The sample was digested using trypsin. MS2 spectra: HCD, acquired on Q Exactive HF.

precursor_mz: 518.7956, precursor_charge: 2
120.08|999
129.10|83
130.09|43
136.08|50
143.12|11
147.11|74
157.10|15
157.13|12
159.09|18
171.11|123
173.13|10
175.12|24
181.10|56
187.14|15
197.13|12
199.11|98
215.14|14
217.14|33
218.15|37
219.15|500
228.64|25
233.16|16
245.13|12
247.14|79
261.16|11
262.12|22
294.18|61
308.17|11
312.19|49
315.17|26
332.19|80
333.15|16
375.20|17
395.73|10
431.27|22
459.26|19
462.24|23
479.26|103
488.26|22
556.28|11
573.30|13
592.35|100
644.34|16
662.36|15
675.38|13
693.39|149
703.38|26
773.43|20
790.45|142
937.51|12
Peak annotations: y1+ at 147.11, y2+ at 218.15, y3+ at 332.19, y4+ at 479.26, y5+ at 592.35, y6+ at 693.39, y7+ at 790.45, y7++ at 395.73, y8+ at 937.51, b2+ at 247.14, y1-H2O+ at 129.10, y1-NH3+ at 130.09, y3-NH3+ at 315.17, y4-NH3+ at 462.24, y6-H2O+ at 675.38, a2+ at 219.15, internal PT-CO at 171.11, internal PT-H2O at 181.10, internal TL-CO at 187.14, internal TL-H2O at 197.13, internal PT at 199.11, internal TL at 215.14, internal FP-CO at 217.14, internal LF-CO at 233.16, internal FP at 245.13, internal LF at 261.16, internal FN at 262.12, internal PTL-H2O at 294.18, internal PTL at 312.19, internal FNA at 333.15, internal LFN at 375.20, internal FPTL at 459.26, internal PTLFN at 573.30, internal PTLFNA at 644.34, immonium F at 120.08
Candidates:
1. VFPTLFNAK | high
Modifications: none
Molecular formula: C51H77N11O12
Precursor error: +1.3 ppm
Bonds covered: 8 of 8
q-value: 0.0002
Observed mass: 1035.577 Da
Order not shown by the fragments: none